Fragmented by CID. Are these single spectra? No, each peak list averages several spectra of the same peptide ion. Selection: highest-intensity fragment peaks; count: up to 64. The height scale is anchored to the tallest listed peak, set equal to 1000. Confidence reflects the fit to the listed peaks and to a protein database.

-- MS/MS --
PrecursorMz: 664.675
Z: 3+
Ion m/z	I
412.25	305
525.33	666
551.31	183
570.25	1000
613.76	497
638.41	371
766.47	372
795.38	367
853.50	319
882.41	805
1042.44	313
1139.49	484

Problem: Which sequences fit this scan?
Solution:
#1 GIIQLLQSPC(+57.02)SDELAGYK	very high, 99%

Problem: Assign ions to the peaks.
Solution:
412.25  b4
525.33  b5
551.31  y5
570.25  y10^2+
613.76  y11^2+
638.41  b6
766.47  b7
795.38  y7
853.50  b8
882.41  y8
1042.44  y9
1139.49  y10

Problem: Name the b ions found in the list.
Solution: b4, b5, b6, b7 and b8.

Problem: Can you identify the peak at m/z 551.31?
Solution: m/z 551.31 is labelled y5, which refers to the last 5 residues (LAGYK), charge 1+.

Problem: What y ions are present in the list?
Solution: y5, y7, y8, y9, y10 and y11.